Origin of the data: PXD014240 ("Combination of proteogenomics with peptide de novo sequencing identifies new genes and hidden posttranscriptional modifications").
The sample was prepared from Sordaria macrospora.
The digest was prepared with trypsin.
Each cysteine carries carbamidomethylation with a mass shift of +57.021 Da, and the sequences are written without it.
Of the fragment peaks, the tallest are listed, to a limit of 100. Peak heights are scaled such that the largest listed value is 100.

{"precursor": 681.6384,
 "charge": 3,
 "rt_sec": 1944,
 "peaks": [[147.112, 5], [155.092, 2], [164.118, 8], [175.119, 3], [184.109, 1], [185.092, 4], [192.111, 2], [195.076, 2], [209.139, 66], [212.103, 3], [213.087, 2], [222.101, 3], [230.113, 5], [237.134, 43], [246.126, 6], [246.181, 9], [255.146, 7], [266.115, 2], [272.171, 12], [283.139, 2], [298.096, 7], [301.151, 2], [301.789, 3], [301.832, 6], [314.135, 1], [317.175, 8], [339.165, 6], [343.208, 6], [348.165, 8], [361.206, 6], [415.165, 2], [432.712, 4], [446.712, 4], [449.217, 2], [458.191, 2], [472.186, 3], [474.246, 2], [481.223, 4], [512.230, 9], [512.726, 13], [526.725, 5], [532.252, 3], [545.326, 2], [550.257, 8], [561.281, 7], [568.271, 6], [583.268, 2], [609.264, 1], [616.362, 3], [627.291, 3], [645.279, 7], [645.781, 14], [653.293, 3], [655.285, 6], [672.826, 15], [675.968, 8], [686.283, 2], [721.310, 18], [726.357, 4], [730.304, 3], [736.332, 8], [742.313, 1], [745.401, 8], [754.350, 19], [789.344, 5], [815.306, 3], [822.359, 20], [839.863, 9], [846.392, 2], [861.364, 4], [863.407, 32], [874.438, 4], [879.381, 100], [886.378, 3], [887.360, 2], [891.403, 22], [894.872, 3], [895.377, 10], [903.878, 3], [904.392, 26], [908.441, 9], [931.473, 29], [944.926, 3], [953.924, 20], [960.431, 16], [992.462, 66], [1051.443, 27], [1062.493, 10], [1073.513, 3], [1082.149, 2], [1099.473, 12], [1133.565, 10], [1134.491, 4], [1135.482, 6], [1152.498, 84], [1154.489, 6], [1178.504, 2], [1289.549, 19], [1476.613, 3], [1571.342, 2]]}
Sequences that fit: {"HVETTWHCLGTCSMAPR": "very high"}
PTMs: only the fixed ones | Theoretical neutral mass: 2041.8921 Da | Mass error: +0.6 ppm | Matched intensity: 59% | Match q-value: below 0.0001 | Protein's organism: Sordaria macrospora | Order not fixed by the main ion series: H1-V2, E3-T5
What each peak is: 175.119 -> y1 | 209.139 -> a2 | 237.134 -> b2 | 255.146 -> y2-NH3 | 272.171 -> y2 | 298.096 -> int. HC | 343.208 -> y3 | 348.165 -> b3-H2O | 449.217 -> b4-H2O | 474.246 -> y4 | 550.257 -> b5-H2O | 561.281 -> y5 | 568.271 -> b5 | 645.279 -> y11^2+ | 675.968 -> precursor-NH3^3+ | 721.310 -> y6 | 726.357 -> a6 | 736.332 -> b6-H2O | 754.350 -> b6 | 822.359 -> y7 | 861.364 -> y8-H2O | 879.381 -> y8 | 886.378 -> b15^2+ | 891.403 -> b7 | 895.377 -> y15-NH3^2+ | 903.878 -> y15^2+ | 992.462 -> y9 | 1051.443 -> b8 | 1134.491 -> y10-H2O | 1152.498 -> y10 | 1289.549 -> y11